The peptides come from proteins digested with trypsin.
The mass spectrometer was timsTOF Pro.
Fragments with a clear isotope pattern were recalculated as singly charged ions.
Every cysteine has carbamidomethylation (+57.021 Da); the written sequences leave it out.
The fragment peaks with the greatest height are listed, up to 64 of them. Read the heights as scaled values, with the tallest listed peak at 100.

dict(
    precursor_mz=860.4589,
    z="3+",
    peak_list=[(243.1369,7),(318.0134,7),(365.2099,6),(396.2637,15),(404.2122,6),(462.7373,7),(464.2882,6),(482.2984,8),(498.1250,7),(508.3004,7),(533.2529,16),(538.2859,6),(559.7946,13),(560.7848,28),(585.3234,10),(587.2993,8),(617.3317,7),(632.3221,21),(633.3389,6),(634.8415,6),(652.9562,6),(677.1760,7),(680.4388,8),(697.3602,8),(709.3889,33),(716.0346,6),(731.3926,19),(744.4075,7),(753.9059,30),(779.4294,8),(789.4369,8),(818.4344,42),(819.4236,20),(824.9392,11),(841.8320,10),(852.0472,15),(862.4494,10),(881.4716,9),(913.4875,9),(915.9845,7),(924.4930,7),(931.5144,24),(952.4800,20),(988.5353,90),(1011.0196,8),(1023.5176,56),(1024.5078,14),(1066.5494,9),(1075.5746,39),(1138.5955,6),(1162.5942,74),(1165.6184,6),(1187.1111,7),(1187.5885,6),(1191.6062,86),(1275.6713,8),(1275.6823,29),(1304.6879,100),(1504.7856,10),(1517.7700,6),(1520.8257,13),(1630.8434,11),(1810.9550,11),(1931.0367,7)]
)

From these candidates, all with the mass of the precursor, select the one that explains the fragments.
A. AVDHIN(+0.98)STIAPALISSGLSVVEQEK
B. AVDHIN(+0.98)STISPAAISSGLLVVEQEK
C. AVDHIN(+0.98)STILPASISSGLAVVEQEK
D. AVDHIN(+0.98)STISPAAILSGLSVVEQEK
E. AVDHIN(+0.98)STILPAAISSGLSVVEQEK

Candidate A. Matches among the b and y ions: 20 for A, 5 for B, 9 for C, 13 for D and 18 for E.

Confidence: 0.85
Annotation:
  1304.69 b13
  988.54 y9
  1191.61 b12
  1162.59 y11
  1023.52 b10
  818.43 y7
  1075.57 y10
  709.39 b14^2
  1275.68 y12
  560.78 b11^2
  931.51 y8
  632.32 y5
  952.48 b9
  731.39 y6
  533.25 y4
  824.94 b17^2
  1630.84 b17-H2O
  1504.79 b15
  881.47 b18^2
  913.49 y8-H2O
  587.30 b12-H2O^2
  482.30 int(PALIS)
  915.98 b19-H2O^2
  1931.04 b20-NH3
  404.21 y3
  538.29 y10^2
  1138.60 y22-H2O^2